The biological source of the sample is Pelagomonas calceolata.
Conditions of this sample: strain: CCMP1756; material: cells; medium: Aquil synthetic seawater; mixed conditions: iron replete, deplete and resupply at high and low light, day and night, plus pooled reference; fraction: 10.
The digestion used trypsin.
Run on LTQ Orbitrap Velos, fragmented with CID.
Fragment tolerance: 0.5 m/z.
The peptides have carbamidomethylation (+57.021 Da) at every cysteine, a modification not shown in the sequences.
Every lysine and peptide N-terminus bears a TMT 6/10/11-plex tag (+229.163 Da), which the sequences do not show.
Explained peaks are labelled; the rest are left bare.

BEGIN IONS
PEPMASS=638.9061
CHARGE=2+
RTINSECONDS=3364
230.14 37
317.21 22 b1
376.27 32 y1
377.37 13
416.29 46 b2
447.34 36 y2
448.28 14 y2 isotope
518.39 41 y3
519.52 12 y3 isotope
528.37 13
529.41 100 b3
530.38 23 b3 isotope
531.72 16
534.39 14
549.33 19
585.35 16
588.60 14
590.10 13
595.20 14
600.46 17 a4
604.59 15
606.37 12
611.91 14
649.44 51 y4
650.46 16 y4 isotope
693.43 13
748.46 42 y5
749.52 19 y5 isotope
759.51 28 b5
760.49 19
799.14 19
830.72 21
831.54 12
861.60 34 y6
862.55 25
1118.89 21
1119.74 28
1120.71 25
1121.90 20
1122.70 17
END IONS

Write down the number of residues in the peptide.
Peptide length = 8 residues.

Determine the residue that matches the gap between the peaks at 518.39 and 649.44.
Gap 131.05: methionine (M), residue mass 131.04.

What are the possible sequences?
- SVLVMAAK [high]

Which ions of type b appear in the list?
b1, b2, b3 and b5.